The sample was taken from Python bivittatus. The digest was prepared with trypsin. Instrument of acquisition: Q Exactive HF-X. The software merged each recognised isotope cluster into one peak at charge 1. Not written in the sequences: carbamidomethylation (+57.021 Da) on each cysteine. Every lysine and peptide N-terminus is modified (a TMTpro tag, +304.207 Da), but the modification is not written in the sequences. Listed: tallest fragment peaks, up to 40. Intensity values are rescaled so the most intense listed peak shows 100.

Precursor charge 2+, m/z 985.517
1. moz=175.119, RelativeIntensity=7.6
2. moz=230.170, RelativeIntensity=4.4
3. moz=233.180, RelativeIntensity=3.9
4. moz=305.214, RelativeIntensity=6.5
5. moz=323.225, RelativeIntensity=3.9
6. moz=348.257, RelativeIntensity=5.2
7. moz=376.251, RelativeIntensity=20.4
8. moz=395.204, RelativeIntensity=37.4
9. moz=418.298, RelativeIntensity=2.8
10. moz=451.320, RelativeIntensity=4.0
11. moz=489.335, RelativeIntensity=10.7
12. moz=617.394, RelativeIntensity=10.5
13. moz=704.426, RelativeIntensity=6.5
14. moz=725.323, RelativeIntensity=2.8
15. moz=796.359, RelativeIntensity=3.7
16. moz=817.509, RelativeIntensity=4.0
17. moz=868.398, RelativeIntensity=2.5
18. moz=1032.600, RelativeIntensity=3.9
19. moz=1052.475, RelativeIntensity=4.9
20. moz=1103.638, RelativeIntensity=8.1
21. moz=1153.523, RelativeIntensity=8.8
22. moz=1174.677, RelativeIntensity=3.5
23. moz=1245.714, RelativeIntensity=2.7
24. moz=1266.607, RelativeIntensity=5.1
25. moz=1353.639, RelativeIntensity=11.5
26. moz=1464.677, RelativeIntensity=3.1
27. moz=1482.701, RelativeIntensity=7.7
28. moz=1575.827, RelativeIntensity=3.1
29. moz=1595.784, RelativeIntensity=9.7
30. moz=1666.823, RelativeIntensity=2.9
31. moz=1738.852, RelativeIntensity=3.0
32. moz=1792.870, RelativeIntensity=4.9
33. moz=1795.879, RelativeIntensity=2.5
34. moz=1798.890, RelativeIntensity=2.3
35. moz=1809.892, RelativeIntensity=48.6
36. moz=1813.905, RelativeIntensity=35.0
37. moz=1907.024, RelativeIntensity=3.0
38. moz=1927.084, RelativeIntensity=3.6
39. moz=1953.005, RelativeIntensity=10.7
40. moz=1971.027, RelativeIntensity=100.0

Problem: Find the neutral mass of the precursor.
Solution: Neutral mass = 2 × (m/z − 1.00728) = 1969.019 Da.

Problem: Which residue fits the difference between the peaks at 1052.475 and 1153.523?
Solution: Delta = 101.048; match: threonine (T) (residue mass 101.048).

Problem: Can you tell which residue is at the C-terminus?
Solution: Arginine (R)

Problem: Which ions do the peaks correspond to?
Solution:
- y1, 175.119
- intact tag, 305.214
- a1, 348.257
- b1, 376.251
- y3, 395.204
- b2, 489.335
- b3, 617.394
- b4, 704.426
- y7, 725.323
- y8, 796.359
- b5, 817.509
- b7, 1032.600
- y11, 1052.475
- b8, 1103.638
- y12, 1153.523
- b9, 1174.677
- b10, 1245.714
- y13, 1266.607
- y14, 1353.639
- y15-NH3, 1464.677
- b14, 1575.827

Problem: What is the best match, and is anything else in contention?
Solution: ALQSLTNAAASAGDGYR (99%)

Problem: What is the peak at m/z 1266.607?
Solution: m/z 1266.607 is identified as y13, representing the last 13 residues (LTNAAASAGDGYR), charge 1+.